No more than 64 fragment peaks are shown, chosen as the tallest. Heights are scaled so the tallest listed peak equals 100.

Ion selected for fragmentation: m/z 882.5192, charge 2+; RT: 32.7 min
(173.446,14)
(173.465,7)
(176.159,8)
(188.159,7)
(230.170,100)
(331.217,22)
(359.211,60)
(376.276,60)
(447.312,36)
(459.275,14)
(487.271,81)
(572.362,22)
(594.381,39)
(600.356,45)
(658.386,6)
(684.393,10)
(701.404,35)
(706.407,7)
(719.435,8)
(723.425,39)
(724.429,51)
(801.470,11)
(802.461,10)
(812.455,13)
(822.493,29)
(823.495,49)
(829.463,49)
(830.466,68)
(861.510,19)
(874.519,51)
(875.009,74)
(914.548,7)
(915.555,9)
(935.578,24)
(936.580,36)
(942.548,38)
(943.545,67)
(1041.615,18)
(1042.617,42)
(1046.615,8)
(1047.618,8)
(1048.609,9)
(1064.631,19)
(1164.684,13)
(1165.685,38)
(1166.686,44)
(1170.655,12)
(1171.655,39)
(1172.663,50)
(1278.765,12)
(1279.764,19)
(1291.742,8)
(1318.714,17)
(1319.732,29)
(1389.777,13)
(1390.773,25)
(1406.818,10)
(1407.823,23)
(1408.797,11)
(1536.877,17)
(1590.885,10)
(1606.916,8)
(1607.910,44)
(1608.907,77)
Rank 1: [TMT6plex]-EQLTQLVEFAK[TMT6plex]
Chance of being right: 99%
Other candidates: none close
Chemical formula: C75[13C]8H136N16[15N]2O23; Theoretical neutral mass: 1763.0235 Da; Error: +0.2 ppm; Matched intensity: 42%; Cleavages seen: 10 of 10; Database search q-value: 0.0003; Species: Arabidopsis thaliana; Stretches of unproven order: none
Marked peaks:
376.276 → y1
447.312 → y2
594.381 → y3
723.425 → y4
822.493 → y5
935.578 → y6
1164.684 → y8
359.211 → b1
487.271 → b2
600.356 → b3
701.404 → b4
829.463 → b5
942.548 → b6
1041.615 → b7
1170.655 → b8
1046.615 → y7-NH3
331.217 → a1
459.275 → a2
572.362 → a3
801.470 → a5
914.548 → a6
230.170 → intact tag
1047.618 → y7-NH3 isotope

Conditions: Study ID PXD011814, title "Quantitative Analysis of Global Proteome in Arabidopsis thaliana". The sample derives from Arabidopsis thaliana. Recorded for this sample: material: seedling. Proteolysis: trypsin. Acquisition: HCD on Q Exactive.